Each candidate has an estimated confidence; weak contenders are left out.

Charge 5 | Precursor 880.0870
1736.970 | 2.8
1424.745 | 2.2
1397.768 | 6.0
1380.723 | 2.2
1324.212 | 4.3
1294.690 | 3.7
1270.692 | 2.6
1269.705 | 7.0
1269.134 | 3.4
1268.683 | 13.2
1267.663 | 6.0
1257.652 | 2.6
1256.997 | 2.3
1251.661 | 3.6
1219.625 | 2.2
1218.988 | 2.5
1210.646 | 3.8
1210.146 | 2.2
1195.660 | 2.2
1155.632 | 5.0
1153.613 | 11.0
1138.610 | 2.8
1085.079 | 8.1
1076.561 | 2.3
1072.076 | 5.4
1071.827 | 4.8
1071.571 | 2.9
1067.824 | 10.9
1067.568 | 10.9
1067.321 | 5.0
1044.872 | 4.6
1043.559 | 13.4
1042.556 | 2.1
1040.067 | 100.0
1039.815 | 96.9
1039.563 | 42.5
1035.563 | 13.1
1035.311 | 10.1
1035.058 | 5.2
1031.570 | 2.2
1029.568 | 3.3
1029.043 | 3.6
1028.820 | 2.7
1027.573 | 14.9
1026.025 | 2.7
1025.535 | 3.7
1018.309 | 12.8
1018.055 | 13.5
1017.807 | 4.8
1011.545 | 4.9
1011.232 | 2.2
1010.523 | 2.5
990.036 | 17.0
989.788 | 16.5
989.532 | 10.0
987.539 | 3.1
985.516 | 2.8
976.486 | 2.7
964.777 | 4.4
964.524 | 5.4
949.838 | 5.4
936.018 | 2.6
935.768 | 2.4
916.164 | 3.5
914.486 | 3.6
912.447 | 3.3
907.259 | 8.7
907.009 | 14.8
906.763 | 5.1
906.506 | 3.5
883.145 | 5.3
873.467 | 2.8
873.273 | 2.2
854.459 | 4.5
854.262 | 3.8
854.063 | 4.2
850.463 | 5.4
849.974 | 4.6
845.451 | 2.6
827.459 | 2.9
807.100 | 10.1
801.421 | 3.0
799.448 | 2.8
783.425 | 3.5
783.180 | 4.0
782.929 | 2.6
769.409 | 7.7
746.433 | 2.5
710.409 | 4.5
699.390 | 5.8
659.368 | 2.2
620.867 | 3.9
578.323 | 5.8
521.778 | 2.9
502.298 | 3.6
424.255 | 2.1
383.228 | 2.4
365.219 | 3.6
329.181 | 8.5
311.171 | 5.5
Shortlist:
#1 LQSLTDDLRLLPALTVLDIHDNQLTSLPSAIRELENLQK - very strong, 99%
Modifications: none
Elemental formula: C193H327N53O63
Mass error: -0.6 ppm
Backbone bonds with an ion: 21 of 38
From protein: Leucine-rich repeat-containing protein 40 (LRRC40, Q9H9A6)
Residues: 94-132
Protein's organism: Homo sapiens
Residues the ladder does not order: L1-S3, L4-R9, N22-Q23, S26-L27, P28-I31, E33-E35, N36-K39
Peak labels: 311.171 (b3-H2O); 329.181 (b3); 383.228 (int(PALT)); 424.255 (b4-H2O); 502.298 (y4); 521.778 (b9++); 578.323 (b10++); 699.390 (y12++); 769.409 (y20+++); 799.448 (y14++); 807.100 (y21+++); 845.451 (y22+++); 849.974 (y15++); 873.467 (y7); 883.145 (y23+++); 906.506 (y16++); 916.164 (y24+++); 949.838 (y25+++); 987.539 (y26+++); 1011.232 (y27+++); 1011.545 (y8-H2O); 1025.535 (b9-NH3); 1027.573 (y18++); 1029.568 (y8); 1042.556 (b9); 1043.559 (y28+++); 1076.561 (y19-NH3++); 1085.079 (y19++); 1138.610 (b10-NH3); 1153.613 (y20++); 1155.632 (b10); 1195.660 (y10-H2O); 1210.146 (y21++); 1210.646 (y21++ isotope); 1267.663 (y22++); 1324.212 (y23++); 1397.768 (y12)

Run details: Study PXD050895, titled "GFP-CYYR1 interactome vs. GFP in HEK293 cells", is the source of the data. Source species: Homo sapiens. Sample details: strain: HEK293; material: cell lysate; extract: GFP-Trap affinity pull-down. Protease: trypsin. Acquired on Q Exactive HF-X with HCD.